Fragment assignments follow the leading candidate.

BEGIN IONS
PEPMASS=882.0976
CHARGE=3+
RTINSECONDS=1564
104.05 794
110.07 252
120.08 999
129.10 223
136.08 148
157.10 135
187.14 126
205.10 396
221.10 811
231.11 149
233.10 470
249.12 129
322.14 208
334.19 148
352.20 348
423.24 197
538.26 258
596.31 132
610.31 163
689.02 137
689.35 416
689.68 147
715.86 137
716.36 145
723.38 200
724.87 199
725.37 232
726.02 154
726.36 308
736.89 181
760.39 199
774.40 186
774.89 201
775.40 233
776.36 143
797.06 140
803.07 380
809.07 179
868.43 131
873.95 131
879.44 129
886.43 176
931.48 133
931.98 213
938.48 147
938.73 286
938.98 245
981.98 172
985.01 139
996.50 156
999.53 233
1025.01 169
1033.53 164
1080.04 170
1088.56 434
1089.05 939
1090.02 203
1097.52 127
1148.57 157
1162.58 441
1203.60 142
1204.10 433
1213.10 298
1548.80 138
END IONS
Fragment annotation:
y2 221.10
y3 322.14
b3 352.20
b4 423.24
b5 538.26
b7 723.38
b9 999.53
b11^2 610.31
b13^2 689.35
b14^2 724.87
b15^2 774.40
b18^2 931.48
b3-18 334.19
b8-18 868.43
b14-18^2 715.86
b21-17^2 1080.04
b23-18^2 1203.60
b23-17^2 1204.10
a2 187.14
int TM-28 205.10
int FT-18 231.11
int TM 233.10
int FT 249.12
imm(M) 104.05
imm(H) 110.07
imm(F) 120.08
imm(Y) 136.08
b14-18^2 13C 716.36
b14^2 13C 725.37
b18^2 13C 931.98
Leading candidate: ITHADGKYLGYGTAVKADEGQFTMA (firm)
Formula: C117H178N30O38S; Monoisotopic mass: 2643.2639 Da; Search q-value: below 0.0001; Organism: Methanococcus maripaludis; Stretches of unproven order: I1-H3, G6-K7, Y8-L9, G10-Y11, G12-T13, K16-D18, E19-F22, M24-A25

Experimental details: The study covers Nitratidesulfovibrio vulgaris str. Hildenborough and Methanococcus maripaludis S2. enzyme=trypsin. Measured on Orbitrap Exploris 480 (HCD).